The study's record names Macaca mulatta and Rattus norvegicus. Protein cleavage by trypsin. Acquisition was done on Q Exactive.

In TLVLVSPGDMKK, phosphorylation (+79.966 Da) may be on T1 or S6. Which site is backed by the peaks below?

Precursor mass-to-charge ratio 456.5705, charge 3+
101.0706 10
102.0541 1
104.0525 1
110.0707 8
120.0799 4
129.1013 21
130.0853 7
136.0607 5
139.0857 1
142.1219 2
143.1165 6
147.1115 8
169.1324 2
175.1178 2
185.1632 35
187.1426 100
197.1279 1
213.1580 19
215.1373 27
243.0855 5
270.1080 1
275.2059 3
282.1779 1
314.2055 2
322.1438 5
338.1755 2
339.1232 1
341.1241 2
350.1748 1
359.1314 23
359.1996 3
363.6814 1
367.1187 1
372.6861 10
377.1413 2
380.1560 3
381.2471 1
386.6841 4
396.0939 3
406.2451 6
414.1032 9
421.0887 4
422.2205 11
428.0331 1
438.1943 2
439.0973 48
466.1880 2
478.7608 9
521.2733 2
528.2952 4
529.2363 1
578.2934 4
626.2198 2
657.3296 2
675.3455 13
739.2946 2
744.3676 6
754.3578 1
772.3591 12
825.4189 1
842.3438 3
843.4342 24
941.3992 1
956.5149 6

The modification sits at S6, so the peptide is TLVLVS(ph)PGDMKK. The signal assigned to b2 at 215.1373, b3 at 314.2055 and y7 at 842.3438 is compatible with S6 and not with T1.

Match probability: 99%
Ions assigned:
  104.0525 immonium M
  129.1013 y1-18
  130.0853 y1-17
  147.1115 y1
  185.1632 internal LV-28
  187.1426 a2
  197.1279 b2-18
  213.1580 internal LV
  215.1373 b2
  270.1080 internal PGD
  275.2059 y2
  314.2055 b3
  338.1755 y6^2
  372.6861 y7-98^2
  380.1560 internal LVS(ph)
  406.2451 y3
  422.2205 y8-98^2
  478.7608 y9-98^2
  521.2733 y4
  528.2952 y10-98^2
  529.2363 internal PGDMK
  578.2934 y5
  657.3296 y6-18
  675.3455 y6
  744.3676 y7-98
  842.3438 y7
  843.4342 y8-98
  956.5149 y9-98